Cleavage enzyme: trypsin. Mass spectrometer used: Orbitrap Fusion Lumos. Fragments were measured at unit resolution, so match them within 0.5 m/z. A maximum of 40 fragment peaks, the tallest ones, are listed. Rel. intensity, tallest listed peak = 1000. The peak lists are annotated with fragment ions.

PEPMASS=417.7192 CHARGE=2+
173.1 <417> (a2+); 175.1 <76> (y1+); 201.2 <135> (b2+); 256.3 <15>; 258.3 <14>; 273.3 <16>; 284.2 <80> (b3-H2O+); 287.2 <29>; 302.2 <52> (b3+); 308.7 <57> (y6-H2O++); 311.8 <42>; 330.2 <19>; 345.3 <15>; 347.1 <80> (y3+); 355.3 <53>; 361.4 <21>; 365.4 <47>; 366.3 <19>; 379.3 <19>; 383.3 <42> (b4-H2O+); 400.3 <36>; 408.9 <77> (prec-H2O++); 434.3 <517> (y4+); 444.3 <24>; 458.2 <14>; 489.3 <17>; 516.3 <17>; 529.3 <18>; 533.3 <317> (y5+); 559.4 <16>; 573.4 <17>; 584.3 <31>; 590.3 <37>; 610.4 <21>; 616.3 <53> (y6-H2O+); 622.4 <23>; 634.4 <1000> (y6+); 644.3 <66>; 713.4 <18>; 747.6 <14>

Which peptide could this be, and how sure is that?
SLTVSGDR
Chance of being right: 0.99

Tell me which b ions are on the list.
b2 and b3.

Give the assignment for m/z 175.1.
Assignment for m/z 175.1: y1+, i.e. the last residue (R), charge 1+.

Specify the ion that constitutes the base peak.
The peak at m/z 634.4 comes from y6+, that is, the last 6 residues (TVSGDR), charge 1+.